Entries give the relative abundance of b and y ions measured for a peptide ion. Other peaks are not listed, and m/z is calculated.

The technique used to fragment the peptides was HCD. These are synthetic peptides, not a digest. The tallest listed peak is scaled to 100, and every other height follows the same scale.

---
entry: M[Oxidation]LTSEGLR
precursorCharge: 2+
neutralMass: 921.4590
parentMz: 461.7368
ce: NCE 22
x: [175.119,261.127,288.203,331.677,345.224,362.174,388.219,449.206,474.267,561.299,578.249,662.347,748.355,775.431]
relInt: [6,50,1,2,15,13,1,1,8,36,1,100,1,9]
ion: ["y1","b2","y2","y6 2+","y3","b3","y7 2+","b4","y4","y5","b5","y6","b7","y7"]

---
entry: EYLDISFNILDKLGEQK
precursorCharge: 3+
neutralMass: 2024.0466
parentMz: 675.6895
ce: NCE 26
x: [147.113,275.171,293.113,351.711,404.214,406.197,409.224,461.235,465.766,521.224,522.308,574.320,579.330,634.308,652.864,696.380,702.414,752.922,810.436,811.427,817.441,866.978,930.525,948.509,982.452,1043.609,1157.652,1304.721,1391.753]
relInt: [2,4,16,1,1,2,1,5,1,2,1,3,7,1,18,100,5,47,83,25,6,44,8,2,1,3,3,1,1]
ion: ["y1","y2","b2","y6 2+","y3","b3","y7 2+","y4","y8 2+","b4","y9 2+","y5","y10 2+","b5","y11 2+","y12 2+","y6","y13 2+","y14 2+","b14 2+","y7","y15 2+","y8","y16 2+","b8","y9","y10","y11","y12"]

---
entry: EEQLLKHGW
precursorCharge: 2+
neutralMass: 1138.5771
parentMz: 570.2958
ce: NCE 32
x: [205.097,259.092,262.119,320.682,377.224,387.151,399.178,439.740,441.253,468.251,500.235,505.775,527.273,613.319,640.357,753.441,878.473,881.499,935.495,1010.542]
relInt: [19,21,44,2,4,39,100,1,20,20,15,16,69,6,85,61,2,23,18,2]
ion: ["y1","b2","y2","y5 2+","y6 2+","b3","y3","b7 2+","y7 2+","b8 2+","b4","y8 2+","y4","b5","y5","y6","b7","y7","b8","y8"]

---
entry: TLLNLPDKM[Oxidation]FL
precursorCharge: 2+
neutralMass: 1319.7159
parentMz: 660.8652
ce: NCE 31
x: [132.102,215.139,279.170,328.223,383.694,426.206,440.236,442.266,554.301,555.350,669.328,766.380,879.464,895.525,993.507,1042.560,1106.591,1189.629]
relInt: [4,72,11,15,4,4,1,20,10,15,4,100,19,8,18,19,14,3]
ion: ["y1","b2","y2","b3","y6 2+","y3","y7 2+","b4","y4","b5","y5","y6","y7","b8","y8","b9","y9","b10"]